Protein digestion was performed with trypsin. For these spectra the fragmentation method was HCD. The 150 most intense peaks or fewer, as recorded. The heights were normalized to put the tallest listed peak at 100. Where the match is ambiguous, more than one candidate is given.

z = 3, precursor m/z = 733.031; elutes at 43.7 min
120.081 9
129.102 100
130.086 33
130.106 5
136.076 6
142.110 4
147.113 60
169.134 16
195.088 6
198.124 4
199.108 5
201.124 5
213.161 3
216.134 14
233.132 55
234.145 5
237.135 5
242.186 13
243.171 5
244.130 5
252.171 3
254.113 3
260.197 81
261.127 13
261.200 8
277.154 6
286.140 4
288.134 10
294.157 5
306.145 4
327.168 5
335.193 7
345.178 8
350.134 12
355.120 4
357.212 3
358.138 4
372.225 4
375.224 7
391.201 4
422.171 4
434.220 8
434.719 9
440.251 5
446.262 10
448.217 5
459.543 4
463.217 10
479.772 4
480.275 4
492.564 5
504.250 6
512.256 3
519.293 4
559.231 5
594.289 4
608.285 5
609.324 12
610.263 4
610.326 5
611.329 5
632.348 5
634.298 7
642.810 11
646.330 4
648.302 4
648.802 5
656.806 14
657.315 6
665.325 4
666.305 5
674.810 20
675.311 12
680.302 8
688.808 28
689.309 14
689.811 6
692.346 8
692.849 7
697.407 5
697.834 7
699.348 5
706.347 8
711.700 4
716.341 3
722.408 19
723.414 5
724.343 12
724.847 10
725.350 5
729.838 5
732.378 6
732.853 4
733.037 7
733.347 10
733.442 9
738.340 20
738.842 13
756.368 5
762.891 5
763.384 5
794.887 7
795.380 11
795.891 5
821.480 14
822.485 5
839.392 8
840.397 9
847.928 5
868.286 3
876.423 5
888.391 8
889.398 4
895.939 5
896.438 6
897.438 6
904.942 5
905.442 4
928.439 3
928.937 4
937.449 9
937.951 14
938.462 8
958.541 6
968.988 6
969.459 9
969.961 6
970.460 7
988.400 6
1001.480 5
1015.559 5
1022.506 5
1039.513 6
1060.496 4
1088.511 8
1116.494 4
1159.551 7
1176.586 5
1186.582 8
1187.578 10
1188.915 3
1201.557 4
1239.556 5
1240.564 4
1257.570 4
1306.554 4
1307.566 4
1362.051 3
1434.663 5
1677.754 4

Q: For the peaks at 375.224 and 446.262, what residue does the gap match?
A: Gap of 71.038 observed, consistent with residue mass 71.037 for alanine (A).

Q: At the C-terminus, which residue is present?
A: Lysine, symbol K.

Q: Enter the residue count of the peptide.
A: 18 residues.

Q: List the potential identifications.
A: M(ox)LKDKFNEC(cam)GHVLYADIK (prob. 0.99)

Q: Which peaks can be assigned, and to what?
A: Imm-F at 120.08 | y1-18 at 129.10 | y1-17 at 130.09 | y1-18 iso1 at 130.11 | Imm-Y at 136.08 | y1 at 147.11 | int. GH at 195.09 | int. VL at 213.16 | int. KD-28 at 216.13 | a2 at 233.13 | int. HV at 237.14 | y2-18 at 242.19 | y2-17 at 243.17 | int. KD at 244.13 | y2 at 260.20 | b2 at 261.13 | y2 iso1 at 261.20 | int. LY at 277.15 | int. GHV at 294.16 | int. YAD at 350.13 | int. C(cam)GH at 355.12 | y3-18 at 357.21 | int. KDK at 372.23 | y3 at 375.22 | int. DKF at 391.20 | b4-64 at 440.25 | y4 at 446.26 | int. LYAD at 463.22 | y8^2 at 479.77 | y8^2 iso1 at 480.28 | b4 at 504.25 | int. KDKF at 519.29 | y5 at 609.32 | y5 iso1 at 610.33 | b5 at 632.35 | y16^3 at 646.33 | b11-17^2 at 680.30 | b11^2 at 688.81 | b11^2 iso1 at 689.31 | b11^2 iso2 at 689.81 | prec-64^3 at 711.70 | y6 at 722.41 | y6 iso1 at 723.41 | b12-17^2 at 729.84 | prec^3 at 733.04 | b12^2 at 738.34 | b12^2 iso1 at 738.84 | b13^2 at 794.89 | y7 at 821.48 | y7 iso1 at 822.49 | b14^2 at 876.42 | y15-18^2 at 895.94 | y15-18^2 iso1 at 896.44 | y15^2 at 904.94 | y15^2 iso1 at 905.44 | y8 at 958.54 | y16^2 at 968.99 | b16^2 at 969.46 | b16^2 iso1 at 969.96 | b16^2 iso2 at 970.46 | y9 at 1015.56 | b8 at 1022.51 | b10 at 1239.56 | b10 iso1 at 1240.56